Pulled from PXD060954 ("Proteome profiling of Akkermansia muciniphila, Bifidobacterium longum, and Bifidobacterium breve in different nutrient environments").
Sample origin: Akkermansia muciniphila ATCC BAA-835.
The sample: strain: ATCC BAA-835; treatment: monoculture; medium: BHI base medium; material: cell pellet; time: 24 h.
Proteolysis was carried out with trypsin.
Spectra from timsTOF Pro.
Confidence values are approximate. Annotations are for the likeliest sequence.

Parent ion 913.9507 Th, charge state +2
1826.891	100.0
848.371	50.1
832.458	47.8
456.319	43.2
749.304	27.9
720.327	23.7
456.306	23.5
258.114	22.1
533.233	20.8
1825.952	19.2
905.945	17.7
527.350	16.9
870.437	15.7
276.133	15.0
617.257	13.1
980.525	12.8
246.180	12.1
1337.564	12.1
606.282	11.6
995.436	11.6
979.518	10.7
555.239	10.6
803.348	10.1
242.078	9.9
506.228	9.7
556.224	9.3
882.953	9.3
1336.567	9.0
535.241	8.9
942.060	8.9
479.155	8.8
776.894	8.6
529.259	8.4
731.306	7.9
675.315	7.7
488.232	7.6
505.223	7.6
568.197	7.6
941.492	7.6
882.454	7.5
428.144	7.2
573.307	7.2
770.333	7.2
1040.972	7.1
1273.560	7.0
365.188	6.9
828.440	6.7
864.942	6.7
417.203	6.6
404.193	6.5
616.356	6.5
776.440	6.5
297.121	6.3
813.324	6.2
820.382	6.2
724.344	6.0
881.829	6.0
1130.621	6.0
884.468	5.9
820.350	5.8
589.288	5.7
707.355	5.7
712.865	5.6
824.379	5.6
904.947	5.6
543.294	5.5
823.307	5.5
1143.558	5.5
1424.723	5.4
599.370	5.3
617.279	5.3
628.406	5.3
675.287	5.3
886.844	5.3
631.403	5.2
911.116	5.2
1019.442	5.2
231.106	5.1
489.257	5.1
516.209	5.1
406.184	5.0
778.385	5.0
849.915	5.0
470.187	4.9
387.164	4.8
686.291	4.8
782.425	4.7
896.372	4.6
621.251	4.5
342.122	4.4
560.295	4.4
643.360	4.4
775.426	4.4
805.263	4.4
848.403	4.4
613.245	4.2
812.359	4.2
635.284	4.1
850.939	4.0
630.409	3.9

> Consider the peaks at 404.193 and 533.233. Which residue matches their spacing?
The distance between the peaks is 129.040, which fits the residue mass of glutamate (E), 129.043.

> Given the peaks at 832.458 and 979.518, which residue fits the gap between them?
Here the gap is 147.060, a match for phenylalanine (F) with its residue mass of 147.068.

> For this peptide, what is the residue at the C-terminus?
K, that is, lysine.

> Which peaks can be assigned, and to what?
1826.891 → precursor
848.371 → b_8
832.458 → y_8
456.319 → y_4
749.304 → b_7
533.233 → b_5
527.350 → y_5
276.133 → b_3
617.257 → b_6-NH3
980.525 → y_9 isotope
246.180 → y_2
995.436 → b_9
979.518 → y_9
731.306 → b_7-H2O
404.193 → b_4
820.382 → a_8
904.947 → precursor-H2O^2
628.406 → y_6
516.209 → b_5-NH3
849.915 → y_15^2
387.164 → b_4-NH3
775.426 → y_7

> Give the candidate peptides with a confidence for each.
GAFQETDVFGM[Oxidation]TAPIVK
Confidence in the match: 0.99

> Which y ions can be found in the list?
y2, y4, y5, y6, y7, y8, y9 and y15.

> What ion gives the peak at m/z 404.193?
m/z 404.193 is identified as b_4, representing the first 4 residues (GAFQ), charge 1+.

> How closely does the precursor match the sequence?
Error -2.8 ppm vs. calculated m/z 913.9533.

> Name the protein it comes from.
Acetolactate synthase (Amuc_1650, B2UM25), residues 123 to 139.